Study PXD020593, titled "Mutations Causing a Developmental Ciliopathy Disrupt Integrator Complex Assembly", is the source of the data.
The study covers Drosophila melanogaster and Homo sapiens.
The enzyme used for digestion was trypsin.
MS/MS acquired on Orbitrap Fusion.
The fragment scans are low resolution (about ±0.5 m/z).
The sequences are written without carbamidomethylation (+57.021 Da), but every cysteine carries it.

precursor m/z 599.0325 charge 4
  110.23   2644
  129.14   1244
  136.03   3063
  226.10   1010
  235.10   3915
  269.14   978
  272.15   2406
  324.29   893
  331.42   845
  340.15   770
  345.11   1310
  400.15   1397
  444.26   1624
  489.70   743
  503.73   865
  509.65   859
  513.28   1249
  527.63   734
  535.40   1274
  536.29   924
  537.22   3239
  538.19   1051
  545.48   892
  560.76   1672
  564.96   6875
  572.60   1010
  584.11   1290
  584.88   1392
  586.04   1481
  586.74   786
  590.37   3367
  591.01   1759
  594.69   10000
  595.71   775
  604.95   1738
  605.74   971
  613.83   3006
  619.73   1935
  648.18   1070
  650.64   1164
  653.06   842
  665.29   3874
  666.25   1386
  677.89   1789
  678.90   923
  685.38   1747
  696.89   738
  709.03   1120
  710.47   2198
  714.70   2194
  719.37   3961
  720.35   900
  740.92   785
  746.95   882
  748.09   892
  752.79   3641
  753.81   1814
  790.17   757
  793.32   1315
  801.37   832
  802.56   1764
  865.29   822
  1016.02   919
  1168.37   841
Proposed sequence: HPQGQNQPHMAPNYQQHQPR
Estimated confidence: 99%
Close rivals: n/a
Elemental formula: C101H149N37O30S
Calculated mass: 2392.0992 Da
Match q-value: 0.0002
Protein: La-related protein Larp4B (Larp4B, Q9I7T7)
Residues: 1182-1201
Species: Drosophila melanogaster
Precursor neutral mass: 2392.101 Da
Order not shown by the fragments: G4-Q7, M10-A11, P12-N13, P19-R20
Fragment annotation:
y2: 272.15
y3: 400.15
y4: 537.22
y4^2+: 269.14
y5: 665.29
y6: 793.32
y11^2+: 685.38
y13^2+: 802.56
y17^2+: 1016.02
y17^3+: 677.89
y19^3+: 752.79
b2: 235.10
b7: 790.17
b8^2+: 444.26
b11^2+: 613.83
b13^2+: 719.37
b15^2+: 865.29
b3-H2O: 345.11
b11-H2O^2+: 604.95
b13-H2O^2+: 710.47
y10^2+ or b16^3+: 619.73
precursor-H2O^4+: 594.69
imm(Y): 136.03
y4 13C: 538.19
y5 13C: 666.25